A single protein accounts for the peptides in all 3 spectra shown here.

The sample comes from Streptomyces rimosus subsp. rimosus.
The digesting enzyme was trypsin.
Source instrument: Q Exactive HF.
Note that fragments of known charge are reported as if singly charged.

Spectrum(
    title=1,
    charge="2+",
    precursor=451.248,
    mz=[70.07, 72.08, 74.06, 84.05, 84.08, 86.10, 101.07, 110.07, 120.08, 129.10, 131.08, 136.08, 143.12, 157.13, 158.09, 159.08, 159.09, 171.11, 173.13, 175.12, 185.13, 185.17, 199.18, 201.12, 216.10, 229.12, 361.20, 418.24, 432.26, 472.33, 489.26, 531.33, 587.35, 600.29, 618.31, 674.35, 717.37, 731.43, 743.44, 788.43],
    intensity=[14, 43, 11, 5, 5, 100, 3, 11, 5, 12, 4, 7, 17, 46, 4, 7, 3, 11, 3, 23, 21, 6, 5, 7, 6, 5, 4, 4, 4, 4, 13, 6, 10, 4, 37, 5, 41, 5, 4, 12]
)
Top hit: ALVEQWR
ID confidence: 0.99
Peak identities: 72.08 (imm. V), 84.05 (imm. E-H2O), 86.10 (imm. L/I), 101.07 (imm. Q), 157.13 (a2), 158.09 (y1-NH3), 159.09 (imm. W), 175.12 (y1), 185.13 (b2), 201.12 (internal-VE-CO), 229.12 (internal-VE), 361.20 (y2), 489.26 (y3), 600.29 (y4-H2O), 618.31 (y4), 717.37 (y5)

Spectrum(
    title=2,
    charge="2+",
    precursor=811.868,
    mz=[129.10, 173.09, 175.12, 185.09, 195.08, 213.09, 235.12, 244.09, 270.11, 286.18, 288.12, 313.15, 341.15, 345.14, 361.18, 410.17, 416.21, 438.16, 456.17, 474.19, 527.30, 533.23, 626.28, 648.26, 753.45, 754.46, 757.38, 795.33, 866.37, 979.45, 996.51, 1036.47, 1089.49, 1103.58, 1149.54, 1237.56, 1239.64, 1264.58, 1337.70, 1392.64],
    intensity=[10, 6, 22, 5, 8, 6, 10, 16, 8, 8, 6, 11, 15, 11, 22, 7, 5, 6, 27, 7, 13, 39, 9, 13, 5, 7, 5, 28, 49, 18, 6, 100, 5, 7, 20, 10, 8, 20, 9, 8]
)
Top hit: ETGADIGLAFDGDADR
ID confidence: 0.99
Peak identities: 175.12 (y1), 213.09 (b2-H2O), 244.09 (internal-GAD), 270.11 (b3-H2O), 288.12 (b3), 341.15 (b4-H2O), 345.14 (internal-TGAD), 361.18 (y3), 456.17 (b5-H2O), 474.19 (b5), 533.23 (y5), 626.28 (b7-H2O), 648.26 (y6), 795.33 (y7), 866.37 (y8), 979.45 (y9), 1036.47 (y10), 1264.58 (y12), 1392.64 (y14)

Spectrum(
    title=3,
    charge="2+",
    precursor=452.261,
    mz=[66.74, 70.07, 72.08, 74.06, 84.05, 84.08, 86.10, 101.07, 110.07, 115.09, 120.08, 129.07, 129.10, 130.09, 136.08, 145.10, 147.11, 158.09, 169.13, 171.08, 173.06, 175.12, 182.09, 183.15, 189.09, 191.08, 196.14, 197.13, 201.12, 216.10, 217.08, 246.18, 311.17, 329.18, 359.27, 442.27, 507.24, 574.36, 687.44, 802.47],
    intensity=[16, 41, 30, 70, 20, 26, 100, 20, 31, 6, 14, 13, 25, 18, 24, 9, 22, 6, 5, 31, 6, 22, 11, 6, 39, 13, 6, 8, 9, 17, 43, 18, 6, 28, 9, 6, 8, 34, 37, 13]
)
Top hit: TDLSQIVK
ID confidence: 0.99
Peak identities: 72.08 (imm. V), 74.06 (a1), 84.05 (imm. Q-NH3), 84.08 (imm. K-NH3), 86.10 (imm. L/I), 101.07 (imm. Q), 129.10 (y1-H2O), 130.09 (y1-NH3), 147.11 (y1), 189.09 (a2), 201.12 (internal-LS), 216.10 (internal-SQ), 217.08 (b2), 246.18 (y2), 311.17 (internal-LSQ-H2O), 329.18 (internal-LSQ), 359.27 (y3), 442.27 (internal-LSQI), 574.36 (y5), 687.44 (y6), 802.47 (y7)

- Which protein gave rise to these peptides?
  Phosphomannomutase/phosphoglucomutase (algC, A0ABY3Z534).

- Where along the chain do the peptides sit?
  TDLSQIVK (2-9), ALVEQWR (128-134), ETGADIGLAFDGDADR (232-247).

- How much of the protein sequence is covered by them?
  The sequence coverage is 31 of 452 residues, equal to 7%.